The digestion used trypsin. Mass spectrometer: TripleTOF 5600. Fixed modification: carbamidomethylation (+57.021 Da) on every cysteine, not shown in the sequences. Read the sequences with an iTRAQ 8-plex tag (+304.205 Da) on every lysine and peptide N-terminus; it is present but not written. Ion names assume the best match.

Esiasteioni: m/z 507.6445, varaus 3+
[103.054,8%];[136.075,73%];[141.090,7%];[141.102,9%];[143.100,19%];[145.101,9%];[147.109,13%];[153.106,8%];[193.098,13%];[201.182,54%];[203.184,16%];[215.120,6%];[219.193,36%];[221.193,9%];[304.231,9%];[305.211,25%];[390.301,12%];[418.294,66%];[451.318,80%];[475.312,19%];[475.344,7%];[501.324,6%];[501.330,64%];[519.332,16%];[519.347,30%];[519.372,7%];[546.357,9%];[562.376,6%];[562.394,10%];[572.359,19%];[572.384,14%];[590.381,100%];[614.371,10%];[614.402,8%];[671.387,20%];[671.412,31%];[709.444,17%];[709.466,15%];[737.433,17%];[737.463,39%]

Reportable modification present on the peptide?
No, none to report.

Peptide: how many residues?
It contains 8 residues.

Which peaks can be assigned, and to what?
451.318: y1; 614.371: y2; 671.412: y3; 418.294: b1; 519.347: b2; 590.381: b3; 737.463: b4; 501.330: b2-H2O; 390.301: a1; 562.394: a3; 136.075: Y immonium; 305.211: tag ion

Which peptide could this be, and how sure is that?
LTAFLGYK (99%)

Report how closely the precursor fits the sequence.
Error in ppm: -7.0 (calculated m/z 507.6481).

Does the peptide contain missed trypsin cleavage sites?
No missed cleavages.

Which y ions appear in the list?
y1, y2 and y3.